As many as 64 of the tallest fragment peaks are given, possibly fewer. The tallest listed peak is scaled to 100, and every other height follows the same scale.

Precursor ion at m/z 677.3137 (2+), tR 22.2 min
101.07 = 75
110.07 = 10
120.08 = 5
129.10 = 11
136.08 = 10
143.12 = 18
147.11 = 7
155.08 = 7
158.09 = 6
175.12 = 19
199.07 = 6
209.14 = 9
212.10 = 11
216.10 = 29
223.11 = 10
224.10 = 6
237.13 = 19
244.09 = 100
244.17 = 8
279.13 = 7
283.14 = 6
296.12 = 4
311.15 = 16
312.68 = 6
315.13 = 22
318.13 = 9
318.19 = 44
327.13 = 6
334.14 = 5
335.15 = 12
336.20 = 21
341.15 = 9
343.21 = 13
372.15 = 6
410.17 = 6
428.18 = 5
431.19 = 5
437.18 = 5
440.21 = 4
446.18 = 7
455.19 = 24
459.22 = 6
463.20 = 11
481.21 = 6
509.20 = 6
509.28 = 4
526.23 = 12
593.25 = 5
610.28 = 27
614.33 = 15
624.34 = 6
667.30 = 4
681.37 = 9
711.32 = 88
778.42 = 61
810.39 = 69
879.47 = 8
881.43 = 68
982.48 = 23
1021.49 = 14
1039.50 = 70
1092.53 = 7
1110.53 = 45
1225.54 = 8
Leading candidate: [Carbamidomethyl]-ADAGTAVTFQC[Carbamidomethyl]R
P(correct): 70%
Runners-up: anything else (confidence 30%)
Neutral mass: 1352.613 Da
What each peak is: 244.09 b2, 711.32 y5, 101.07 a1, 1039.50 y9, 810.39 y6, 881.43 y7, 1110.53 y10, 216.10 a2, 610.28 y4, 455.19 b5-H2O, 982.48 y8, 315.13 b3, 175.12 y1, 1021.49 y9-H2O, 335.15 y2, 526.23 b6-H2O, 463.20 y3, 318.13 y2-NH3, 1092.53 y10-H2O, 446.18 y3-NH3, 372.15 b4, 158.09 y1-NH3, 120.08 imm F, 593.25 y4-NH3

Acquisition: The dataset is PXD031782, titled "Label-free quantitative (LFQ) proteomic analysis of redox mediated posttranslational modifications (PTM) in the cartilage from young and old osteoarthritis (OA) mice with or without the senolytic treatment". Taxon: Mus musculus. Experimental condition: strain: C57BL/6; material: knee joint cartilage; health: osteoarthritis (anterior cruciate ligament transection). Protein digestion was performed with trypsin. Note that the instrument was Q Exactive HF.